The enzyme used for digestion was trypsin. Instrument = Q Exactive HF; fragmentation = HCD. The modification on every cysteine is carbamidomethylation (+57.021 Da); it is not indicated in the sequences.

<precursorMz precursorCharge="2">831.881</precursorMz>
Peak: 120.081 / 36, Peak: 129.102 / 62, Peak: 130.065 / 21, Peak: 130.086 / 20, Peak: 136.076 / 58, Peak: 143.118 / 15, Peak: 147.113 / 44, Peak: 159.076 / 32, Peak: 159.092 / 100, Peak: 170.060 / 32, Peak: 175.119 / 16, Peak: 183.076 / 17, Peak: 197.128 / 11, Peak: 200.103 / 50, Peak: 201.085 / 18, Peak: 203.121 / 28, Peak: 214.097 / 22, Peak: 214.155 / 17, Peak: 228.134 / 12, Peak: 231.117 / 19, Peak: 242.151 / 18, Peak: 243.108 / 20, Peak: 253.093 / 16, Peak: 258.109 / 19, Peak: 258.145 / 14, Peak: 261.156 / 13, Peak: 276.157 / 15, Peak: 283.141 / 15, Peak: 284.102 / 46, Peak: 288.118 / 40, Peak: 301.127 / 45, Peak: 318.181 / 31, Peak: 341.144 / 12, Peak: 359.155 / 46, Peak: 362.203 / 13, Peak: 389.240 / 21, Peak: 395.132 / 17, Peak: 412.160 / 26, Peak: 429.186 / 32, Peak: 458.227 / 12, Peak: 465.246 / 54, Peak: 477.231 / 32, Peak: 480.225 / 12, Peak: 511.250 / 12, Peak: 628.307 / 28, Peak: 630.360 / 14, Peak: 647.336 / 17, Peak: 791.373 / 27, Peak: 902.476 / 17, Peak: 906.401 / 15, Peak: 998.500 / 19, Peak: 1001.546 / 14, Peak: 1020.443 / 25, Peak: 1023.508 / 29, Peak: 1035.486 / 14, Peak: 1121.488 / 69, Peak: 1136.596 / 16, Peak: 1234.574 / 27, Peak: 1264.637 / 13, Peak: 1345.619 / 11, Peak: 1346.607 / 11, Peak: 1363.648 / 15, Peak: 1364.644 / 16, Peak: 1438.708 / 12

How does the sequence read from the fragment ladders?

Neutral mass 1661.747 Da (precursor m/z 831.881, 2+).

y series, read from the C-terminus, beginning at water plus a proton (19.018):
y1 147.113: +128.095 = K
y2 261.156: +114.043 = N
y3 318.181: +57.025 = G
y4 465.246: +147.065 = F
y5 628.307: +163.061 = Y
y6 791.373: +163.066 = Y
y7 906.401: +115.028 = D
y8 1020.443: +114.042 = N
y9 1121.488: +101.045 = T
y10 1234.574: +113.086 = L/I
Gap between the last y ion and the whole peptide (MH+): 428.18 = an unresolved gap

b ions, from the N-terminus, starting at a proton (1.007):
b2 301.127: +300.120 = perhaps H + Y, or N + W (order unknown)
b3 429.186: +128.059 = Q

Putting the steps together: [300.120 Da]QLTNDYYFGNK. This is not a full sequence. Mass does not tell L from I, so L stands for either.

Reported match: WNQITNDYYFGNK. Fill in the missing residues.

WN accounts for the 300.120 gap (calc. 300.122).
The whole peptide comes to 1661.747 Da, against 1661.747 measured.

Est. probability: 99%
Assigned peaks:
m/z 120.081: imm F
m/z 129.102: y1-H2O
m/z 130.086: y1-NH3
m/z 136.076: imm Y
m/z 147.113: y1
m/z 159.092: imm W
m/z 214.155: QI-CO internal
m/z 242.151: QI internal
m/z 243.108: NQ internal
m/z 261.156: y2
m/z 284.102: b2-NH3
m/z 301.127: b2
m/z 318.181: y3
m/z 412.160: b3-NH3
m/z 429.186: b3
m/z 465.246: y4
m/z 628.307: y5
m/z 791.373: y6
m/z 906.401: y7
m/z 1020.443: y8
m/z 1121.488: y9
m/z 1234.574: y10
m/z 1345.619: y11-NH3